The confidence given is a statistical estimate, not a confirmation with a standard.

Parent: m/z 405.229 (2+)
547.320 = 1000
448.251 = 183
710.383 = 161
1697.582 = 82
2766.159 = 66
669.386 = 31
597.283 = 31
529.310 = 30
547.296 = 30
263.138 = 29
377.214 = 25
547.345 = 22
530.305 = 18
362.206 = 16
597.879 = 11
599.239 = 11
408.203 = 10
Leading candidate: VYVATTR
Chance of being right: 99%
Modifications: none | Formula: C36H60N10O11 | Theoretical neutral mass: 808.4443 Da | Backbone bonds with an ion: 4 of 6 | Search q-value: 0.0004 | From protein: Spore cortex-lytic enzyme pre-pro-form (sleC, Q188Z5) | Position in protein: 409-415 | Organism: Clostridioides difficile
Identified fragments: b2 at 263.138; b3 at 362.206; y3 at 377.214; y4 at 448.251; y5-H2O at 529.310; y5 at 547.320; y6 at 710.383

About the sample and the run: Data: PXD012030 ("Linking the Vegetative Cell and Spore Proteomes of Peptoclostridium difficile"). The sample originates from Clostridioides difficile 630. The sample: strain: 630; method: 15N metabolic labelling; ZIC-HILIC fractionation; nanoLC FT-ICR MS/MS. Proteins were digested with trypsin.